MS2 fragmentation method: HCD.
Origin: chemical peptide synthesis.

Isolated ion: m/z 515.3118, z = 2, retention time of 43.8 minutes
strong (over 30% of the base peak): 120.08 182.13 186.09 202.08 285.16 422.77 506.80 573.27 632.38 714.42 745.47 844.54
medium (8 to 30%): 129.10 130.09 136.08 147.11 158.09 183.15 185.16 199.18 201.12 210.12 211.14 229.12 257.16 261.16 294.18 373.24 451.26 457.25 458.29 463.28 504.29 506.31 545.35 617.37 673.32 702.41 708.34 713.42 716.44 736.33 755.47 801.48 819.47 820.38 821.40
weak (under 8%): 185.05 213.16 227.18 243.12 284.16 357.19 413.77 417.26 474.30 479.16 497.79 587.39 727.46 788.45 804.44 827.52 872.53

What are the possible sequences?
NAVISKRGGK
Reliability: near certain, 99%
Alternative assignments: none

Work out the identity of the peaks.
{"y7": 745.47, "b3": 285.16, "y6": 632.38, "b2": 186.09, "y8": 844.54, "y8(2+)": 422.77, "parent-17(2+)": 506.80, "y1": 147.11, "y1-18": 129.10, "internal IS": 201.12, "a2": 158.09, "y9(2+)": 458.29, "y1-17": 130.09, "y7(2+)": 373.24, "internal VI-28": 185.16, "y5": 545.35, "a3": 257.16, "y3": 261.16, "y8-17": 827.52, "internal VI": 213.16, "y4": 417.26, "y7-18": 727.46, "y8-18(2+)": 413.77}

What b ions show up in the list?
b2 and b3.

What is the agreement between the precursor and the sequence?
The deviation from the calculated m/z of 515.3118 is 0.0 ppm.